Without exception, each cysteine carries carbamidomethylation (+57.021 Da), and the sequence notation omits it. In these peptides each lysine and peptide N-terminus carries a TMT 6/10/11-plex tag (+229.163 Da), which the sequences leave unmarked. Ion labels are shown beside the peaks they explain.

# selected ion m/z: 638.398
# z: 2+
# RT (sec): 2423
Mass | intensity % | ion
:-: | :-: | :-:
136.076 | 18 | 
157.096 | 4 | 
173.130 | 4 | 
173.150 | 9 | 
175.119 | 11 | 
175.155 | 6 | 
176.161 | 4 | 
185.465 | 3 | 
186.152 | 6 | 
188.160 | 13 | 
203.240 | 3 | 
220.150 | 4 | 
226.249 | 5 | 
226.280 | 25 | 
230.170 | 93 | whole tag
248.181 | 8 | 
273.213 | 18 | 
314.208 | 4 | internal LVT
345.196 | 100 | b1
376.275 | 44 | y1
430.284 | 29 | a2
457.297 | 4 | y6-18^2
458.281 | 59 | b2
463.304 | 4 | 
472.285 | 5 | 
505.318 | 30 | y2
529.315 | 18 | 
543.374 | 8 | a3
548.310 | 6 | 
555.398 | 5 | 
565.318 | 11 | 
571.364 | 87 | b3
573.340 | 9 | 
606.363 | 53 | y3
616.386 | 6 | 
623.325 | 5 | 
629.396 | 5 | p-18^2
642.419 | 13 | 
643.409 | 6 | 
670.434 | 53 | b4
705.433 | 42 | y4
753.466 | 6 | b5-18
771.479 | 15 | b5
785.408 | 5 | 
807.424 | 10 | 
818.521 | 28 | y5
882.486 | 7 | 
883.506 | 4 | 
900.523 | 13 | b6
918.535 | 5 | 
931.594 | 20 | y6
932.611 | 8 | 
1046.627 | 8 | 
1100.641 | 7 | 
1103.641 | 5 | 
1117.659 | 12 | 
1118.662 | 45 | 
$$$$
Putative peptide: DILVTEK
Match confidence: 99%
Calculated monoisotopic mass: 1274.7851 Da
Backbone bonds with an ion: 6 of 6
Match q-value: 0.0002
Species: Homo sapiens
Measured neutral mass: 1274.781 Da
Order not shown by the fragments: none

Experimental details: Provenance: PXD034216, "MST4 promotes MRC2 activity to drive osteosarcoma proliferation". The sample under study is from Homo sapiens. Sample conditions: strain: SaOS-2; material: osteosarcoma cells; tmt mix: MST4 overexpression and empty vector control, three replicates each. Proteolytic enzyme: trypsin. MS2 spectra: HCD, acquired on Orbitrap Fusion.